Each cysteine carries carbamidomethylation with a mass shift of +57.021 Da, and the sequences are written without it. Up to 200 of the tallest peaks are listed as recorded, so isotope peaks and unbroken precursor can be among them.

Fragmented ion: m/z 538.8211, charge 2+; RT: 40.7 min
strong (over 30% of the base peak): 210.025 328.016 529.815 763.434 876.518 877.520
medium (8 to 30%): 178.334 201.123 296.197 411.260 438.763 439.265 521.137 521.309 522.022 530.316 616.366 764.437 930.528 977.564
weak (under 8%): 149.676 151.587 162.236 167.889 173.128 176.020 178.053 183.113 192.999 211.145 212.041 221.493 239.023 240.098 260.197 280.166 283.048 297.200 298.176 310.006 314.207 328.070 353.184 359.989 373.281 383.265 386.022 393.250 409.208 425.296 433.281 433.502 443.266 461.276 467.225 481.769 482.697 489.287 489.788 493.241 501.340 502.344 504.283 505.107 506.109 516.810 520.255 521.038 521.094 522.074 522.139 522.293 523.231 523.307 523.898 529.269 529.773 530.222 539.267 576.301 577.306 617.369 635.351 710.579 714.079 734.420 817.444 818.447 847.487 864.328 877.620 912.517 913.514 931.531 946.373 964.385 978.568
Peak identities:
y(7)	876.518
y(6)	763.434
prec-H2O^2+	529.815
y(7) iso1	877.520
y(7)^2+	438.763
prec-H2O^2+ iso1	530.316
y(5)	616.366
y(6) iso1	764.437
b(8)	930.528
b(3)-H2O	296.197
b(2)	201.123
y(7)^2+ iso1	439.265
y(8)	977.564
b(7)	817.444
b(5)	576.301
b(8)-H2O	912.517
y(4)	501.340
y(8) iso1	978.568
y(8)^2+	489.287
b(8) iso1	931.531
a(4)	433.281
y(2)	260.197
b(4)	461.276
a(2)	173.128
y(5) iso1	617.369
b(8)-H2O iso1	913.514
y(3)	373.281
y(8)^2+ iso1	489.788
b(3)-H2O iso1	297.200
b(2)-H2O	183.113
b(5) iso1	577.306
b(3)	314.207
b(7) iso1	818.447
y(4) iso1	502.344
b(4)-H2O	443.266
Suggested sequence: VTLFDQIIK [secure, 99%]
Modifications: none | Formula: C51H85N11O14 | Monoisotopic mass: 1075.6277 Da | Intensity explained: 63% | Protein match: HTH-type transcriptional regulator SarS (sarS, Q7A2Y8) | Precursor neutral mass: 1075.628 Da | Residues the ladder does not order: none

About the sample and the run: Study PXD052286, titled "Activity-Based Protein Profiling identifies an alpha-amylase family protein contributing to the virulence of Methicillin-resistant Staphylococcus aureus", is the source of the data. The sample was obtained from Staphylococcus aureus. Activity-based protein profiling was used to find active retaining glycosidases in methicillin-resistant Staphylococcus aureus as possible drug targets. Live USA300 JE2 cells were labelled with a cocktail of three biotinylated glycosidase probes or with DMSO vehicle, in three biological replicates, and the probe-bound proteins were enriched on streptavidin and identified by LC-MS/MS. Candidate enzymes were then tested by CRISPRi silencing for growth, biofilm formation and virulence. The sample: strain: USA300 JE2; material: cells; medium: tryptic soy agar with 100 mM MgCl2; time: 24 h growth; extract: streptavidin enrichment of probe-labelled proteins. The sample was digested using trypsin. Mass spectrometer: LTQ Orbitrap. Fragmentation method: CID.